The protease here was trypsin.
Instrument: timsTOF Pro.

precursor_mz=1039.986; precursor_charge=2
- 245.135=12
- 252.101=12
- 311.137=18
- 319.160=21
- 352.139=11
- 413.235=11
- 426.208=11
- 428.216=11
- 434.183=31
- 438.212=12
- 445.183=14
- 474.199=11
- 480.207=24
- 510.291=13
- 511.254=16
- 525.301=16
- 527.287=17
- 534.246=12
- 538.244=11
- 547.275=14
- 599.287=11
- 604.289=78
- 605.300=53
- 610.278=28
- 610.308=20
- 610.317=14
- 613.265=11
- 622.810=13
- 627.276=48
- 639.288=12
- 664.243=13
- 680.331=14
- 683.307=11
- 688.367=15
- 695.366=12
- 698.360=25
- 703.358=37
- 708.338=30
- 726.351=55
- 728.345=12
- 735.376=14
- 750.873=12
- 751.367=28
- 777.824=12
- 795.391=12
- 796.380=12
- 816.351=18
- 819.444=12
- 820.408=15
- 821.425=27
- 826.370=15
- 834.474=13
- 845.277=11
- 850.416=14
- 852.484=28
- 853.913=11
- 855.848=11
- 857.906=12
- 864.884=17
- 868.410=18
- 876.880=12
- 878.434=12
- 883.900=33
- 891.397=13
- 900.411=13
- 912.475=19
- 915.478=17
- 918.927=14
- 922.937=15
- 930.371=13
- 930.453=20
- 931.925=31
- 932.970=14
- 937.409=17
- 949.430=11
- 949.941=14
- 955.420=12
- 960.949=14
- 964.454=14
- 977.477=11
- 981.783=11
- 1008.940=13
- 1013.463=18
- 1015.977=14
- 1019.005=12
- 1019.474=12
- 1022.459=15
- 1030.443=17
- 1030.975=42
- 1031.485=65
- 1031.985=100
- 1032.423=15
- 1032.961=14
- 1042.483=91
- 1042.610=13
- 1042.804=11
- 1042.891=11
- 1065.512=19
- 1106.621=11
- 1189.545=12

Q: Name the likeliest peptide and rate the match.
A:
#1 YGTSAFVSSNTNFVGLDGDK (confident, 99%)

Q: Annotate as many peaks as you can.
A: [(1031.985, "prec-NH3++ isotope"), (604.289, "y6"), (1031.485, "prec-NH3++"), (726.351, "b7"), (627.276, "b6"), (1030.975, "prec-H2O++"), (703.358, "y7"), (434.183, "y4"), (708.338, "b7-H2O"), (480.207, "b5"), (319.160, "y3"), (1065.512, "y10"), (547.275, "y5"), (949.941, "y19-NH3++"), (850.416, "y8"), (900.411, "b9")]

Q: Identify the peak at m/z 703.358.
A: What appears at m/z 703.358 is y7, namely the last 7 residues (VGLDGDK), charge 1+.